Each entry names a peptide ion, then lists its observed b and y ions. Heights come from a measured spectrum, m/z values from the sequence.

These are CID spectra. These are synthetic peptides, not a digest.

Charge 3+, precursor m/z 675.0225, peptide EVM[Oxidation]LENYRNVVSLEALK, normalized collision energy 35
```
(331.234 3) y3
(376.154 1) b3
(380.234 7) y7^2
(429.768 3) y8^2
(460.277 5) y4
(564.840 13) y10^2
(573.361 9) y5
(583.269 4) b9^2
(618.280 5) b5
(632.803 26) b10^2
(646.372 22) y11^2
(660.393 58) y6
(682.337 1) b11^2
(703.394 50) y12^2
(732.323 9) b6
(759.461 100) y7
(767.915 53) y13^2
(782.395 9) b13^2
(824.457 41) y14^2
(846.917 1) b14^2
(858.529 4) y8
(882.435 4) b15^2
(897.975 33) y15^2
(938.977 3) b16^2
(947.509 8) y16^2
(972.572 7) y9
```

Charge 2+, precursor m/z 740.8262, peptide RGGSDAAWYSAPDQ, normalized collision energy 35
```
(262.103 2) y2
(359.156 57) y3
(430.193 9) y4
(473.210 2) b5
(517.225 10) y5
(544.247 3) b6
(561.752 1) b11^2
(610.278 2) b12^2
(615.284 10) b7
(667.792 10) b13^2
(680.289 24) y6
(801.364 29) b8
(866.368 9) y7
(937.405 1) y8
(964.427 26) b9
(1051.459 14) b10
(1122.496 100) b11
(1123.469 47) y10
(1334.576 3) b13
```

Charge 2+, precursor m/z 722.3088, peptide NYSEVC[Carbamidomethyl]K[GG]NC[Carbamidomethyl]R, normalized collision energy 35
```
(278.114 12) b2
(335.150 12) y2
(365.146 10) b3
(426.184 3) y5^2
(449.193 33) y3
(475.718 38) y6^2
(494.188 11) b4
(540.240 4) y7^2
(555.238 1) b8^2
(583.756 59) y8^2
(593.257 13) b5
(665.287 71) y9^2
(691.330 35) y4
(753.287 3) b6
(851.361 100) y5
(950.430 52) y6
(995.425 15) b7
(1079.472 29) y7
(1109.468 7) b8
(1166.504 28) y8
(1269.499 5) b9
```

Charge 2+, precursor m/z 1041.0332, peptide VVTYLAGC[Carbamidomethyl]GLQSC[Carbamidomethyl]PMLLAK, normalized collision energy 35
```
(331.234 15) y3
(444.318 11) y4
(463.255 2) b4
(524.270 3) y9^2
(575.359 2) y5
(576.339 11) b5
(580.812 2) y10^2
(647.376 22) b6
(672.411 95) y6
(704.398 12) b7
(717.849 4) y13^2
(809.909 8) y15^2
(832.442 66) y7
(864.428 24) b8
(891.441 32) y16^2
(919.474 100) y8
(921.450 24) b9
(941.965 31) y17^2
(991.499 8) y18^2
(1047.533 5) y9
(1160.617 18) y10
(1162.593 42) b11
(1217.638 71) y11
(1249.625 34) b12
(1377.669 24) y12
(1409.655 40) b13
(1434.690 97) y13
(1505.727 40) y14
(1506.708 40) b14
(1618.811 9) y15
(1637.748 11) b15
(1750.833 30) b16
(1781.875 2) y16
(1863.917 25) b17
(1934.954 6) b18
```

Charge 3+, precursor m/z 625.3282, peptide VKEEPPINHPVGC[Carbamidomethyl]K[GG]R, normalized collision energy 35
```
(228.171 7) b2
(357.213 8) b3
(397.226 2) b7^2
(415.719 14) y6^2
(484.248 3) y7^2
(486.256 10) b4
(522.777 8) b9^2
(541.270 3) y8^2
(571.304 3) b10^2
(577.287 1) y3
(583.309 2) b5
(597.812 3) y9^2
(634.309 7) y4
(646.338 5) y10^2
(694.864 100) y11^2
(733.377 3) y5
(759.386 12) y12^2
(793.445 1) b7
(823.907 69) y13^2
(830.430 20) y6
(887.954 2) y14^2
(907.488 2) b8
(967.489 3) y7
(1044.547 5) b9
(1081.532 1) y8
```

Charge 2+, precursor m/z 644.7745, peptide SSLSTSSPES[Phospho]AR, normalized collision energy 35
```
(246.156 25) y2
(288.155 21) b3
(363.645 3) y6^2
(375.187 23) b4
(407.161 2) y7^2
(413.154 20) y3
(457.684 47) y8^2
(476.235 29) b5
(501.200 22) y9^2
(542.197 70) y4
(563.267 37) b6
(601.258 34) y11^2
(639.250 17) y5
(650.299 4) b7
(726.282 98) y6
(747.352 7) b8
(813.314 100) y7
(876.395 6) b9
(914.362 60) y8
(1001.394 44) y9
(1114.478 10) y10
(1201.510 2) y11
```

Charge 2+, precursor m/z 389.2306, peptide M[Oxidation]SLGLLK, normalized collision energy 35
```
(147.113 39) y1
(235.075 44) b2
(260.197 50) y2
(348.159 50) b3
(373.281 11) y3
(430.302 100) y4
(518.264 11) b5
(543.386 89) y5
(630.419 44) y6
(631.348 39) b6
```

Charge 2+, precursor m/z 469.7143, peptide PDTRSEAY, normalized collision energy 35
```
(182.081 43) y1
(213.087 14) b2
(235.622 2) b4^2
(253.118 19) y2
(279.138 3) b5^2
(314.135 2) b3
(343.659 20) b6^2
(379.177 100) b7^2
(557.268 4) b5
(625.294 6) y5
(686.310 31) b6
(726.342 38) y6
(757.348 70) b7
(841.369 22) y7
```

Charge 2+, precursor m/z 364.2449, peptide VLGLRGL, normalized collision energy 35
```
(213.160 35) b2
(270.181 1) b3
(314.711 3) y6^2
(345.224 2) y3
(458.309 2) y4
(515.330 100) y5
(628.414 6) y6
```

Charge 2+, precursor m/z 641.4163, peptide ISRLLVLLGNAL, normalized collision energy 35
```
(203.139 2) y2
(317.182 2) y3
(357.224 7) b3
(374.203 11) y4
(398.276 2) b7^2
(454.818 2) b8^2
(470.309 7) b4
(483.329 3) b9^2
(487.287 18) y5
(540.350 15) b10^2
(541.358 1) y10^2
(575.869 100) b11^2
(583.393 22) b5
(584.874 10) y11^2
(600.372 31) y6
(682.461 38) b6
(699.440 11) y7
(795.545 31) b7
(812.524 3) y8
(908.629 67) b8
(925.608 2) y9
(965.651 5) b9
(1079.693 5) b10
(1150.731 2) b11
```

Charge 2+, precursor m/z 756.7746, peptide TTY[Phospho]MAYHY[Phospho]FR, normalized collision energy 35
```
(322.187 13) y2
(433.173 1) y5^2
(446.132 20) b3
(468.692 9) y6^2
(474.670 4) b7^2
(534.212 9) y7^2
(565.217 52) y3
(577.173 12) b4
(596.185 5) b8^2
(648.210 10) b5
(655.727 74) y8^2
(669.719 5) b9^2
(702.276 100) y4
(706.251 26) y9^2
(811.273 6) b6
(865.339 74) y5
(936.376 50) y6
(948.332 21) b7
(1067.417 38) y7
(1191.362 11) b8
(1310.447 11) y8
(1338.430 14) b9
```

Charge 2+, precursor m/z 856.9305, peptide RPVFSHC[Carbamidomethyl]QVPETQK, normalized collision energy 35
```
(376.219 7) y3
(500.298 1) b4
(505.262 1) y4
(506.743 2) b8^2
(556.277 4) b9^2
(587.330 1) b5
(602.314 48) y5
(669.325 2) b11^2
(701.383 5) y6
(719.848 3) b12^2
(724.389 6) b6
(783.878 12) b13^2
(829.441 2) y7
(884.420 3) b7
(989.472 4) y8
(1012.478 9) b8
(1111.547 100) b9
(1126.531 2) y9
(1213.563 1) y10
(1337.642 13) b11
(1360.631 1) y11
(1438.690 3) b12
(1459.700 2) y12
(1556.753 2) y13
```